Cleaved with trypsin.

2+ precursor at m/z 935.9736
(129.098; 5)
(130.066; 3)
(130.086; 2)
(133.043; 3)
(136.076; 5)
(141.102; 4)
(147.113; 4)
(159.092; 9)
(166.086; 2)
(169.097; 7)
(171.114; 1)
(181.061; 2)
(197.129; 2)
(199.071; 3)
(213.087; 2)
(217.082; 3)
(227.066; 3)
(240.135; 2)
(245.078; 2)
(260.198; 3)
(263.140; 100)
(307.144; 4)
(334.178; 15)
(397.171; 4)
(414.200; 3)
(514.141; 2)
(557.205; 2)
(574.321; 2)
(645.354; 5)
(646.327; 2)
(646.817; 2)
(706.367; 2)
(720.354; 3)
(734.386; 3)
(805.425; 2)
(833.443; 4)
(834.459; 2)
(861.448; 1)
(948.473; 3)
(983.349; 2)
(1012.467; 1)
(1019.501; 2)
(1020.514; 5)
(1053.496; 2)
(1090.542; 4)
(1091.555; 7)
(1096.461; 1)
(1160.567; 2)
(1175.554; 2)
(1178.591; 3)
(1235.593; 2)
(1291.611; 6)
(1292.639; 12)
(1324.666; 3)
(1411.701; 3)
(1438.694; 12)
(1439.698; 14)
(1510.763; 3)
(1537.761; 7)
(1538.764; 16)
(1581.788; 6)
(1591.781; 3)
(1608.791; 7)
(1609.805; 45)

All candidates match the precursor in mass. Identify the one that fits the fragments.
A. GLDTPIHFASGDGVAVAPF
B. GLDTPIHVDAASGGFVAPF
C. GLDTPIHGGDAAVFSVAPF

GLDTPIHVDAASGGFVAPF (B). Matched b and y ions stand at 8 for A, 14 for B and 8 for C.

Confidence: 0.99
Identified fragments: y1 (166.086); y2 (263.140); y3 (334.178); b2 (171.114); b7 (734.386); b8 (833.443); b9 (948.473); b10 (1019.501); b11 (1090.542); b14 (1291.611); b14 2+ (646.327); b15 (1438.694); b16 (1537.761); b17 (1608.791); AP-CO internal (141.102); AP internal (169.097); DT-H2O internal (199.071); DT internal (217.082); b15 13C (1439.698)